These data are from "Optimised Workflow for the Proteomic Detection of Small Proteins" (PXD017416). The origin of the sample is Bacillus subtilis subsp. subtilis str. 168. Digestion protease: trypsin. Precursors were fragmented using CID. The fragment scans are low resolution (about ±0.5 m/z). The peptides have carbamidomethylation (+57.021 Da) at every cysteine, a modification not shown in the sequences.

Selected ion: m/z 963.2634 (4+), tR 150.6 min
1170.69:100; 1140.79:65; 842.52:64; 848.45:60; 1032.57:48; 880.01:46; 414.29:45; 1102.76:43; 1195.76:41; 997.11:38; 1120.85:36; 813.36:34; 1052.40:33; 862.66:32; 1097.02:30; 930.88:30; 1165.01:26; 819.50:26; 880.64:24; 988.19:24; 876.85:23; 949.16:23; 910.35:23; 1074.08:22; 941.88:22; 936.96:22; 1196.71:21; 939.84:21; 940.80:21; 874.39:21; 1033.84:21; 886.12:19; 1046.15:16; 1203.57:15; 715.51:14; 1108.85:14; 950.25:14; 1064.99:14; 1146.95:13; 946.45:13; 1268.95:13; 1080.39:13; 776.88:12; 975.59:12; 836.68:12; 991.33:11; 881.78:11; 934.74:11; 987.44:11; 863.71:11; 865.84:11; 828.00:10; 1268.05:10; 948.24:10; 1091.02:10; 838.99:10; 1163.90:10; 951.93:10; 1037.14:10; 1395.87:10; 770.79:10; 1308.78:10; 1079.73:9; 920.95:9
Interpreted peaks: -
What it could be: no confident match
Observed mass: 3849.024 Da